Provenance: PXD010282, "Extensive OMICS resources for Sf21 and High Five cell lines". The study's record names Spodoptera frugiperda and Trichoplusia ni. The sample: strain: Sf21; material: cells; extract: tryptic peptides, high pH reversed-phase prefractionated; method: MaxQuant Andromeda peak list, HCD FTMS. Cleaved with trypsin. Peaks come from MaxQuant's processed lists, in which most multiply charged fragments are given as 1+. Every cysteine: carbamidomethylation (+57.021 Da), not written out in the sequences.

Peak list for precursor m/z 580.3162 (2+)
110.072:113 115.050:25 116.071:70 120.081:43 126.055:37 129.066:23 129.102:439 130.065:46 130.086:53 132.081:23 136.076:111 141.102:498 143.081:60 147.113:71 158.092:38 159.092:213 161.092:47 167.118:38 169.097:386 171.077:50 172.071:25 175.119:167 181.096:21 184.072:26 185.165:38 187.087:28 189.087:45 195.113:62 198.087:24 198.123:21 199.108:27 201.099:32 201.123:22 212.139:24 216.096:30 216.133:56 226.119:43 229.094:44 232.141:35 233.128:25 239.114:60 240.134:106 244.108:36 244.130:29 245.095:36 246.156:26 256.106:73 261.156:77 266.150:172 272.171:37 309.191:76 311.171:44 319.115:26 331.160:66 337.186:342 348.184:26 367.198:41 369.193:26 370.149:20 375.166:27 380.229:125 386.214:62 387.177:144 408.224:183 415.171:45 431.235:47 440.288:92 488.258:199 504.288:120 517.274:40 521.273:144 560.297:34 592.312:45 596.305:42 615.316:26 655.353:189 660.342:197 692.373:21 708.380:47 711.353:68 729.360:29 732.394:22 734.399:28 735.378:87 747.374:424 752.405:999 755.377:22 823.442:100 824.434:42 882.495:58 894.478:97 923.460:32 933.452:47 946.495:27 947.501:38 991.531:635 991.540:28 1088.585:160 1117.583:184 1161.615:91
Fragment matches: internal-GG at 115.05; a2 at 141.10; internal-AA at 143.08; y1-NH3 at 158.09; internal-PP-CO at 167.12; b2 at 169.10; y1 at 175.12; internal-TP-H2O at 181.10; internal-PP at 195.11; internal-TP at 199.11; y2 at 232.14; internal-PAA at 240.13; b3 at 266.15; a4 at 309.19; b4 at 337.19; internal-PPAT at 367.20; a5 at 380.23; y4 at 386.21; b5 at 408.22; internal-PPATPG at 521.27; y7 at 655.35; y8-H2O at 734.40; y8-NH3 at 735.38; y8 at 752.41; y9 at 823.44; y10 at 894.48; y11 at 991.53; y12 at 1088.59
Peptide candidates:
  APPAAPPATPGGR, probability 0.99
Modified residues: none | Elemental formula: C51H82N16O15 | Theoretical neutral mass: 1158.6146 Da | Error: +2.8 ppm | Backbone bonds with an ion: 9 of 12 | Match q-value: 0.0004 | Measured neutral mass: 1158.618 Da | Order not shown by the fragments: P7-T9, P10-G11